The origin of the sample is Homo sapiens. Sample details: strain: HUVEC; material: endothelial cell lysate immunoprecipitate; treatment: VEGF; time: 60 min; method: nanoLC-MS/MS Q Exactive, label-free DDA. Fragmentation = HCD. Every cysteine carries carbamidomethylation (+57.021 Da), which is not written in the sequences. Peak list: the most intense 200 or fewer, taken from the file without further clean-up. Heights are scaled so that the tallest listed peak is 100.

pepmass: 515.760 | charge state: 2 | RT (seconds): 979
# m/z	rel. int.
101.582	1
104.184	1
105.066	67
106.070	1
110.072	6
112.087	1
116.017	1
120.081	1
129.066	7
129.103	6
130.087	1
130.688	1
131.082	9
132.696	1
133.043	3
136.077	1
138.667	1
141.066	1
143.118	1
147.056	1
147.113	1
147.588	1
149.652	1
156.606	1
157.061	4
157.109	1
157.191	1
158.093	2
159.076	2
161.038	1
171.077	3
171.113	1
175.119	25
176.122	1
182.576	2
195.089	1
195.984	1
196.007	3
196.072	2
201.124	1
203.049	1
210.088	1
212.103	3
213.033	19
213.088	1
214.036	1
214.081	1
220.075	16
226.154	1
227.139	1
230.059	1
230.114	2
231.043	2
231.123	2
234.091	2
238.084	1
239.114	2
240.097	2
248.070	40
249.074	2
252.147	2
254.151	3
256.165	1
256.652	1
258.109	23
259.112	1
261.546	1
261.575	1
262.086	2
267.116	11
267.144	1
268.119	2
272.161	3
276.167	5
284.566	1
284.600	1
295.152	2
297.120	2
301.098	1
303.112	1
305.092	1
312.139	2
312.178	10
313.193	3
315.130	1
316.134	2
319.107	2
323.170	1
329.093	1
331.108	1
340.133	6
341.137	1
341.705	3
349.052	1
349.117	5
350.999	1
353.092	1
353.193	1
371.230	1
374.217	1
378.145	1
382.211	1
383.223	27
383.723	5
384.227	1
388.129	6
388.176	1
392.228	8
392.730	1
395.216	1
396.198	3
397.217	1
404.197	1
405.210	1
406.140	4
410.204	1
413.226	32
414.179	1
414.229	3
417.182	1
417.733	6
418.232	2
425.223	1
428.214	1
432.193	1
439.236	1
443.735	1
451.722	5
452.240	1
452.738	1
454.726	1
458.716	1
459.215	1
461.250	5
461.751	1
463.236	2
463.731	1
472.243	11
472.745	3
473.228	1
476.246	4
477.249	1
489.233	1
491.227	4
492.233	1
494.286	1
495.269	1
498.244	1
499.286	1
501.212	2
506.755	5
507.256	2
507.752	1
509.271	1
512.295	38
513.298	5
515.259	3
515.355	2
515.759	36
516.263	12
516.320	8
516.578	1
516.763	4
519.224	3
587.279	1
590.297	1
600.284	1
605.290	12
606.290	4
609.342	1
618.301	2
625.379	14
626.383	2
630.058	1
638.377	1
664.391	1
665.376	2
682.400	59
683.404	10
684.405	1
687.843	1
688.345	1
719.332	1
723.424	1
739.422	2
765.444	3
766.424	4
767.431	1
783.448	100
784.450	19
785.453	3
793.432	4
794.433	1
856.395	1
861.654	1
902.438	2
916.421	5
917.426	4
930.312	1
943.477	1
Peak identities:
y1 175.12
y2 312.18
y3 413.23
y4 512.30
y4(2+) 256.65
y5 625.38
y5(2+) 313.19
y6 682.40
y6(2+) 341.71
y7 783.45
y7(2+) 392.23
y8 943.48
y8(2+) 472.24
b2 248.07
b3 349.12
b4 406.14
b5 519.22
b8 856.40
y1-18 157.11
y1-17 158.09
y2-17 295.15
y3-18 395.22
y3-17 396.20
y4-18 494.29
y4-17 495.27
y6-18 664.39
y6-17 665.38
y7-18 765.44
y7-17 766.42
y7-18(2+) 383.22
y8-18(2+) 463.24
y8-17(2+) 463.73
b2-18 230.06
b3-18 331.11
b4-18 388.13
b5-18 501.21
b6-18 600.28
a2 220.08
a4 378.15
a5 491.23
prec-18(2+) 506.76
prec(2+) 515.76
int TG-28 131.08
int TG-18 141.07
int GL-28 143.12
int TG 159.08
int GL 171.11
int VT 201.12
int CT-28 234.09
int TH 239.11
int TGL-18 254.15
int CT 262.09
int TGL 272.16
int CTG-18 301.10
int CTG 319.11
int TGLV 371.23
int CTGL 432.19
Imm-H 110.07
Imm-R-17 112.09
Imm-C(cam) 133.04
y1+i 176.12
b2+i 249.07
y7-18(2+)+i 383.72
y7-18(2+)+2i 384.23
y7(2+)+i 392.73
y3+i 414.23
y8(2+)+i 472.75
a5+i 492.23
prec-18(2+)+i 507.26
y4+i 513.30
prec(2+)+i 516.26
prec(2+)+2i 516.76
y5+i 626.38
y6+i 683.40
y6+2i 684.41
y7-17+i 767.43
y7+i 784.45
y7+2i 785.45
Call: SCTGLVTHR, probability 99%
Chemical formula: C41H71N15O14S; Calculated monoisotopic mass: 1029.5026 Da; Matched intensity: 66%; Cleavages seen: 8 of 8; Order not shown by the fragments: none